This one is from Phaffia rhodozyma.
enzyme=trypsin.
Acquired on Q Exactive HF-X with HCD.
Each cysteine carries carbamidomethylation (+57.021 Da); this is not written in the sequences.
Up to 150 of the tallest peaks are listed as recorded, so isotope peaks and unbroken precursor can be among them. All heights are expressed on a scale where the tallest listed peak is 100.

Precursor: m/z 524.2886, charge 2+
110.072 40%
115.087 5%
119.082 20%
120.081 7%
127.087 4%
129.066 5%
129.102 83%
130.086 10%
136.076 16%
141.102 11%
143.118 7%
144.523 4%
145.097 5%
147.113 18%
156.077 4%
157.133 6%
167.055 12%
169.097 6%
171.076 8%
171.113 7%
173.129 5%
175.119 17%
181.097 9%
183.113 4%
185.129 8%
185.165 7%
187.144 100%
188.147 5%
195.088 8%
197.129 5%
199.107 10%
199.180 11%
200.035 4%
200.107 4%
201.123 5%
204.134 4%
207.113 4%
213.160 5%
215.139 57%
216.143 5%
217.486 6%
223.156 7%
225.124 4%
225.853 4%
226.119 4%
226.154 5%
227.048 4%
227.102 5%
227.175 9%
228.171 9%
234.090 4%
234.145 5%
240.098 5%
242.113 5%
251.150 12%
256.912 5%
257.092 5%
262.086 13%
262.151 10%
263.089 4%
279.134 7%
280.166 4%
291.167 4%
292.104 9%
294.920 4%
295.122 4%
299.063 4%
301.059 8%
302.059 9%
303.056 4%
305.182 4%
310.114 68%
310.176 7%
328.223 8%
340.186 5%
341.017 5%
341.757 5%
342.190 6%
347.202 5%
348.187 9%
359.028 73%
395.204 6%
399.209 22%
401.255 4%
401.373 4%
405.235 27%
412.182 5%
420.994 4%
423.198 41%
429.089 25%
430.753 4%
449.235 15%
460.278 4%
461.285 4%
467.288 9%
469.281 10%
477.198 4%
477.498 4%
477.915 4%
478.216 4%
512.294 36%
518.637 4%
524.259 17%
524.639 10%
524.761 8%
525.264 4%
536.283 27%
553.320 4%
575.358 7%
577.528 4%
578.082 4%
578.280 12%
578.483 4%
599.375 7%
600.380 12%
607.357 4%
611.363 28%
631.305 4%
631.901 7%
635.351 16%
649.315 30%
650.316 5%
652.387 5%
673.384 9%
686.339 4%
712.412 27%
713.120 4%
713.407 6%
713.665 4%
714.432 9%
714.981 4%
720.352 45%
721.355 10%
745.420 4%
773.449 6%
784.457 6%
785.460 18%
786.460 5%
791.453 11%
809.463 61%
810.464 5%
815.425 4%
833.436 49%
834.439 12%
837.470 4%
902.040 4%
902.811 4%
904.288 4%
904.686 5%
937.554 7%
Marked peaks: 147.113 y1, 204.134 y2, 291.167 y3, 348.187 y4, 449.235 y5, 225.124 y5^2, 578.280 y6, 649.315 y7, 720.352 y8, 833.436 y9, 215.139 b2, 328.223 b3, 129.102 y1-18, 130.086 y1-17, 631.305 y7-18, 815.425 y9-18, 197.129 b2-18, 187.144 a2, 188.147 a2 M+1, 216.143 b2 M+1, 650.316 y7 M+1, 721.355 y8 M+1, 834.439 y9 M+1
Potential peptides:
#1 TLLAAETGSGK	99%
Modifications: none; Share of listed intensity explained: 29%; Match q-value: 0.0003; Neutral mass: 1046.563 Da; Residues whose order the peaks leave open: T1-L2
Looks chimeric with: DGHIIVKPTVIHSR (3+, m/z 524.64): 175.119 y1, 262.151 y2, 310.114 b3, 399.209 y3, 423.198 b4, 512.294 y4, 536.283 b5, 611.363 y5, 635.351 b6, 712.412 y6, 809.463 y7, 937.554 y8